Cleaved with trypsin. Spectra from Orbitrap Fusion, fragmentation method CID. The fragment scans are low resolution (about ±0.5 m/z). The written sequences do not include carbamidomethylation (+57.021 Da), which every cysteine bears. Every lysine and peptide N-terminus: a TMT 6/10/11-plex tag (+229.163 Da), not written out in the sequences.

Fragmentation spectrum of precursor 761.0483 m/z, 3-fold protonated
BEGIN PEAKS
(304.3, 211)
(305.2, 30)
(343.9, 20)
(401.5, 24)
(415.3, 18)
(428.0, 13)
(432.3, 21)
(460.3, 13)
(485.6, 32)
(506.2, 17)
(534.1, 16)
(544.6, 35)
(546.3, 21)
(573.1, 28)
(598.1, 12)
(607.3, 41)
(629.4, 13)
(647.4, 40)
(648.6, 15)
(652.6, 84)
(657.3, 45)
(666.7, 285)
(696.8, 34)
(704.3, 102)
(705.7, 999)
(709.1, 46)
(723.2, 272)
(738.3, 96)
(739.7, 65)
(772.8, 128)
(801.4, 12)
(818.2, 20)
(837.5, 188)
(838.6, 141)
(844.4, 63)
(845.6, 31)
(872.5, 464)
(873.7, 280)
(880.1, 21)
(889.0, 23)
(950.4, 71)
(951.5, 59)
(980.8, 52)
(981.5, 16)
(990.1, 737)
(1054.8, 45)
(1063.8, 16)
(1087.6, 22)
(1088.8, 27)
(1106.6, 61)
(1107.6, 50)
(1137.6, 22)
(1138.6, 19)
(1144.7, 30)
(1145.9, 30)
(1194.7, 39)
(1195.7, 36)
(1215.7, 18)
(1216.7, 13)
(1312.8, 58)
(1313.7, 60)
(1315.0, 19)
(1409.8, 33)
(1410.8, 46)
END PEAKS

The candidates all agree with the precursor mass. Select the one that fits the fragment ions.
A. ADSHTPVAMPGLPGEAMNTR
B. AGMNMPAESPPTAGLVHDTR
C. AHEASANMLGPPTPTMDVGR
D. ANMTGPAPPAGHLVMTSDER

D, i.e. ANMTGPAPPAGHLVMTSDER.

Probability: 99%
Assignments: 304.3 y2, 415.3 b2, 546.3 b3, 573.1 y10++, 607.3 y5, 647.4 b4, 666.7 b12++, 704.3 b5, 705.7 y13++, 723.2 b13++, 738.3 y6, 772.8 b14++, 801.4 b6, 837.5 y7, 844.4 a7, 872.5 b7, 873.7 b7 13C, 950.4 y8, 1087.6 y9, 1137.6 b10, 1138.6 b10 13C, 1144.7 y10, 1194.7 b11, 1195.7 b11 13C, 1312.8 y12, 1313.7 b12-H2O, 1409.8 y13